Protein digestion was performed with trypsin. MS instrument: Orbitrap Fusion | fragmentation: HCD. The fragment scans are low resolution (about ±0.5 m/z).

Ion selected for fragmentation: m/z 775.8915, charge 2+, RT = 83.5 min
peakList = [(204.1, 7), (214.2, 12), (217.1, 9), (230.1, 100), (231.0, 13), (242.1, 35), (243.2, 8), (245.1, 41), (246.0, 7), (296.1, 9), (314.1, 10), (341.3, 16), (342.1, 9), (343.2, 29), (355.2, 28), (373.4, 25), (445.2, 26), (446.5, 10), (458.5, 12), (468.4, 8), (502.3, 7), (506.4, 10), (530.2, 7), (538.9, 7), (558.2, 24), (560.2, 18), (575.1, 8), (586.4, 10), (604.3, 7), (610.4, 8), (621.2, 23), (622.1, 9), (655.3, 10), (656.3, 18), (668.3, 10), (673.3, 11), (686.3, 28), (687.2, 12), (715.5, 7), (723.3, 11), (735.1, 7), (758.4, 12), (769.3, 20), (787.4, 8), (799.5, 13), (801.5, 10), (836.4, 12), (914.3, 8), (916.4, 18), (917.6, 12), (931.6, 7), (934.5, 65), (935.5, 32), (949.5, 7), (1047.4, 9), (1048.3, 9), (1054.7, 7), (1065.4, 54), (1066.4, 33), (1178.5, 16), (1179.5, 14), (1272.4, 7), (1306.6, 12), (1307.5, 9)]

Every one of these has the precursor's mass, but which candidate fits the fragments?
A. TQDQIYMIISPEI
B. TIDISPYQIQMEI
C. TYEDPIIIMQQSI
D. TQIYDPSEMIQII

D, sequence TQIYDPSEMIQII.

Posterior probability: 99%
Peak identities: 230.1 (b2); 934.5 (b8); 1065.4 (b9); 245.1 (y2); 1066.4 (b9 13C); 935.5 (b8 13C); 343.2 (b3); 355.2 (y3-H2O); 373.4 (y3); 621.2 (b5); 916.4 (b8-H2O); 1178.5 (b10); 1179.5 (b10 13C); 917.6 (b8-H2O 13C); 1306.6 (b11); 506.4 (b4); 1048.3 (b9-NH3); 1047.4 (b9-H2O); 622.1 (b5 13C); 1307.5 (b11 13C); 787.4 (b7-H2O); 468.4 (y4-H2O); 604.3 (b5-NH3)